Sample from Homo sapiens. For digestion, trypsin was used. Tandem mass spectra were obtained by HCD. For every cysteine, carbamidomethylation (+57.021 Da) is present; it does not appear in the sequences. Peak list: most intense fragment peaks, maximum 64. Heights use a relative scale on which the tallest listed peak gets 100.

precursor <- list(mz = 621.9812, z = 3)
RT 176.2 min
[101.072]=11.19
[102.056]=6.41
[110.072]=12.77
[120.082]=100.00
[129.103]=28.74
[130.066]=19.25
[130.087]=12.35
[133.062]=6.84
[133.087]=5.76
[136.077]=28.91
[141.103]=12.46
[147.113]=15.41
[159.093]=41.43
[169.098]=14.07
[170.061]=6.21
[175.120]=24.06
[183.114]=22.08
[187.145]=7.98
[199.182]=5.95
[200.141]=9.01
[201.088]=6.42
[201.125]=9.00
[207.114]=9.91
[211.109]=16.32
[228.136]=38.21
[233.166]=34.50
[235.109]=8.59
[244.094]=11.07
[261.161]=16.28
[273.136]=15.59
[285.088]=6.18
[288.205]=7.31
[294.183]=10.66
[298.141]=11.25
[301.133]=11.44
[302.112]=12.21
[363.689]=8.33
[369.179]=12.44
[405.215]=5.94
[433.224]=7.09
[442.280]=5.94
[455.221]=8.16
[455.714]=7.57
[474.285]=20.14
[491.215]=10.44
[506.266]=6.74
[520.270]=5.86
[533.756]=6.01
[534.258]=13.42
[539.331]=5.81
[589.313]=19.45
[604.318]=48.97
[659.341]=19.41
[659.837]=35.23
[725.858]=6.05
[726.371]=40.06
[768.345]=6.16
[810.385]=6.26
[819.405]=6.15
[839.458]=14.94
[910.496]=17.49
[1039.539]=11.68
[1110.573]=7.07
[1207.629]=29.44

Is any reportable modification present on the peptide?
Yes. Reportable: deamidation on N12.

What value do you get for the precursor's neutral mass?
Evaluating 3 × (m/z − 1.00728) gives 1862.922 Da.

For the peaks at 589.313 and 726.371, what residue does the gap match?
The distance between the peaks is 137.058, which fits the residue mass of histidine (H), 137.059.

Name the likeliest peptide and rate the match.
INWDQPAEAIHN(deam)WIR
Certainty: near certain

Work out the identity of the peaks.
101.07 = immonium Q | 102.06 = immonium E | 110.07 = immonium H | 141.10 = internal-PA-CO | 159.09 = immonium W | 169.10 = internal-PA | 175.12 = y(1) | 200.14 = a(2) | 201.09 = internal-AE | 211.11 = b(2)-NH3 | 228.14 = b(2) | 244.09 = internal-DQ | 273.14 = internal-NW-CO | 288.21 = y(2) | 298.14 = internal-PAE | 301.13 = internal-NW | 363.69 = y(5)^2 | 369.18 = internal-PAEA | 474.29 = y(3) | 520.27 = y(8)^2 | 589.31 = y(4) | 604.32 = y(10)^2 | 659.34 = y(11)-H2O^2 | 659.84 = y(11)-NH3^2 | 725.86 = y(12)^2 | 726.37 = y(5) | 810.39 = y(13)-NH3^2 | 839.46 = y(6) | 910.50 = y(7) | 1039.54 = y(8) | 1110.57 = y(9) | 1207.63 = y(10)

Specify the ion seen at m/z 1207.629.
The ion y(10) gives the peak at m/z 1207.629; it corresponds to the last 10 residues (PAEAIHNWIR), charge 1+.

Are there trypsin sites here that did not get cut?
No site was missed.

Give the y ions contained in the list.
y1, y2, y3, y4, y5, y6, y7, y8, y9, y10 and y12.

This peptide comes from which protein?
Cytosolic 10-formyltetrahydrofolate dehydrogenase (ALDH1L1, O75891), residues 211 to 225.